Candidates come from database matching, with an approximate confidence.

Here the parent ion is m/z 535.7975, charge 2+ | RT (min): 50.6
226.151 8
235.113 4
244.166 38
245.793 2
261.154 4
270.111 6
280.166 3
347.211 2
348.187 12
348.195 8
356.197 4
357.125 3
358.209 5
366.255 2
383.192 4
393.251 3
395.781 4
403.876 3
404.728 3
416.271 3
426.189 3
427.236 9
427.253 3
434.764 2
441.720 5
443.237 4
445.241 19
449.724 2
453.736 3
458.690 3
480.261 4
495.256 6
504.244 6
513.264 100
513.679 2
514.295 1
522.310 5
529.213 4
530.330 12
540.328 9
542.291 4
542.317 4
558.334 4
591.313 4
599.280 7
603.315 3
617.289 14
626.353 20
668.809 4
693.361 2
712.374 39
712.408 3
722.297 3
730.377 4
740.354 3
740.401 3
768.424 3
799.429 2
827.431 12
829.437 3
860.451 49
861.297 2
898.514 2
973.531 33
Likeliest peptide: PLFSLPGDPK
Match confidence: almost certain, 99%
Mods: none; Chemical formula: C51H79N11O14; Theoretical neutral mass: 1069.5808 Da; Precursor mass error: -0.3 ppm; Explained intensity: 61%; Cleavages seen: 7 of 9; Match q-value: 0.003; Neutral mass: 1069.580 Da; Peptide ends: one end was not made by the enzyme; Order not fixed by the main ion series: P6-G7, P9-K10
Ions assigned:
244.166	y2
348.187	y7-H2O 2+
358.209	b3
383.192	LPGD internal
427.236	b4-H2O
445.241	b4
495.256	y5-H2O
513.264	y5
530.330	a5
540.328	b5-H2O
558.334	b5
626.353	y6
712.408	b7
827.431	b8
860.451	y8
973.531	y9

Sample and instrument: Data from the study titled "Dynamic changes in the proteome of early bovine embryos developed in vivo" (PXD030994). The sample comes from Bos taurus. Experimental condition: strain: Holstein (donor dams); material: pooled embryos; setting: developed in vivo; time: blastocyst. Proteins were cut into peptides with trypsin. The spectra were recorded on timsTOF Pro.